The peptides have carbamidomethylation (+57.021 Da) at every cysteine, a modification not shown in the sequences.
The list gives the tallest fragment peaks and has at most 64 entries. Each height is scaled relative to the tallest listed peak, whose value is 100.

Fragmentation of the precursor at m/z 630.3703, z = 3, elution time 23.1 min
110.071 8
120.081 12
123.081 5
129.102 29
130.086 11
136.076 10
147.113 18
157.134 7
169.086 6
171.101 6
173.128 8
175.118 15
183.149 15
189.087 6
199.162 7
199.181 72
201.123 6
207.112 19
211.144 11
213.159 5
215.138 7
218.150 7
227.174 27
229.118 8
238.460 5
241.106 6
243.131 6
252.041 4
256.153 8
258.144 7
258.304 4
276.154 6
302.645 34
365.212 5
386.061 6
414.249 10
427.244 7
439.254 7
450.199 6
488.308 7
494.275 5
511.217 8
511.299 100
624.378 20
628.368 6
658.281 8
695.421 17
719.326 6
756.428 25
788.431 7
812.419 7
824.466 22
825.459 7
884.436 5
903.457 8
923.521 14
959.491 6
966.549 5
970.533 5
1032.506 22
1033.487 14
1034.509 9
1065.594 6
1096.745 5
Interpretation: KELTGVQPLVEALPPAAR, probability 0.99
Mods: none | Elemental formula: C85H145N23O25 | Monoisotopic mass: 1888.0782 Da | Precursor error: +5.7 ppm | Bonds covered: 11 of 17 | Protein: Chloroplast inner envelope protein (LOC104583675, A0A2K2D016) | Position in protein: 52-69 | Taxon: Brachypodium distachyon | Observed mass: 1888.089 Da | Residues the ladder does not order: K1-E2, L3-V6, P15-A17
Labelled peaks:
y1: 175.118
y4: 414.249
y5: 511.299
y5²⁺: 256.153
y6: 624.378
y7: 695.421
y8: 824.466
y9: 923.521
b2: 258.144
b6: 628.368
b7: 756.428
b8²⁺: 427.244
b9: 966.549
y5-NH3: 494.275
PLVE internal: 439.254

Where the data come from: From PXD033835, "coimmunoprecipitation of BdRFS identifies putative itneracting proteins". Source species: Brachypodium distachyon. The sample: material: leaf; health: healthy; extract: co-immunoprecipitation eluate, in-gel trypsin digest. The digesting enzyme was trypsin. Recorded with HCD fragmentation (instrument: Q Exactive HF).